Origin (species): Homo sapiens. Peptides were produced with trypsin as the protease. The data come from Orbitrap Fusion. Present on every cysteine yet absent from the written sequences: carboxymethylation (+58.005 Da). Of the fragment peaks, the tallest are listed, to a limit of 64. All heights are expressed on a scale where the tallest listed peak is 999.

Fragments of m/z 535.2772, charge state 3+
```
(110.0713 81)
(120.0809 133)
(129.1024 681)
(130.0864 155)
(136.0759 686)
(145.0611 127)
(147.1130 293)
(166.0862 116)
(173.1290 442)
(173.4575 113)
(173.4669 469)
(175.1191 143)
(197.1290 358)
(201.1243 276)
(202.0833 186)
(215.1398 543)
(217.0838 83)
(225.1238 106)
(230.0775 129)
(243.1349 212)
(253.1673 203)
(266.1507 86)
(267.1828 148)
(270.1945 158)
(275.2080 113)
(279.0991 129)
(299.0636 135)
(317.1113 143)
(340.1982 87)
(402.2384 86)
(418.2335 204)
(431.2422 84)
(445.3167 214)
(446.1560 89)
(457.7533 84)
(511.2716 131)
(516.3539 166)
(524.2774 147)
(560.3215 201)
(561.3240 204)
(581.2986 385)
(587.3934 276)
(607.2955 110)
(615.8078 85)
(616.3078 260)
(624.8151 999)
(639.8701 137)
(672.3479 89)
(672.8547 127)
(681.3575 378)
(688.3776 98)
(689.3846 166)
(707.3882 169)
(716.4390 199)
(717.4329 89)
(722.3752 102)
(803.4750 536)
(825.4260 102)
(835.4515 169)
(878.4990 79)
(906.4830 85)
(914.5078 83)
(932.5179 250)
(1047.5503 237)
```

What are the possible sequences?
- ELLSNDESEAAGLKK: 99%

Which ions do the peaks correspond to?
147.1130 [y1] | 275.2080 [y2] | 445.3167 [y4] | 516.3539 [y5] | 587.3934 [y6] | 716.4390 [y7] | 803.4750 [y8] | 402.2384 [y8++] | 932.5179 [y9] | 1047.5503 [y10] | 524.2774 [y10++] | 581.2986 [y11++] | 624.8151 [y12++] | 681.3575 [y13++] | 243.1349 [b2] | 129.1024 [y1-H2O] | 130.0864 [y1-NH3] | 914.5078 [y9-H2O] | 457.7533 [y9-H2O++] | 615.8078 [y12-H2O++] | 616.3078 [y12-NH3++] | 672.3479 [y13-H2O++] | 672.8547 [y13-NH3++] | 225.1238 [b2-H2O] | 215.1398 [a2] | 173.1290 [int(LS-CO)] | 201.1243 [int(LS)] | 202.0833 [int(SN)] | 217.0838 [int(ES)] | 317.1113 [int(SND)] | 446.1560 [int(SNDE)]

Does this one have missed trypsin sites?
Uncut after K14; total 1.

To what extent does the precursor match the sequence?
The calculated value is m/z 535.2773, and the resulting error is -0.2 ppm.

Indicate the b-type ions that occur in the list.
b2.

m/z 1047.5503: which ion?
m/z: 1047.5503 | Ion: y10 | Description: the last 10 residues (DESEAAGLKK), charge 1+